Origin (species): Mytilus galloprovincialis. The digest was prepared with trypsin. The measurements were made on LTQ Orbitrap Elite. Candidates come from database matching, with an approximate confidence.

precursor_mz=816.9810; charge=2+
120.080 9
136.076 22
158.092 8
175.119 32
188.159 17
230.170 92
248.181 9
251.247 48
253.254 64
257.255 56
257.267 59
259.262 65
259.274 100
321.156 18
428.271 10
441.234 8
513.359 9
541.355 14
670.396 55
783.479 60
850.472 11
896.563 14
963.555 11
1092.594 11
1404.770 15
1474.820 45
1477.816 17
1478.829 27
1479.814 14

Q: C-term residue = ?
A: It is arginine (R).

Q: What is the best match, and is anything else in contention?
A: [TMT6plex]-PTLELIAQSLYR - secure, 99%

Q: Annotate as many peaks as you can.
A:
175.119,y1
850.472,y7
963.555,y8
1092.594,y9
428.271,b2
541.355,b3
670.396,b4
783.479,b5
896.563,b6
158.092,y1-NH3
321.156,y2-NH3
513.359,a3
136.076,imm Y
230.170,cleaved tag

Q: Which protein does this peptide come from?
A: Vitellogenin (MGAL_10B083961, A0A8B6F3S5), residues 659 to 670.

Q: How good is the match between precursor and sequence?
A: m/z calculated: 816.9798. Resulting error: +1.5 ppm.

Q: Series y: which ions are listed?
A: y1, y7, y8 and y9.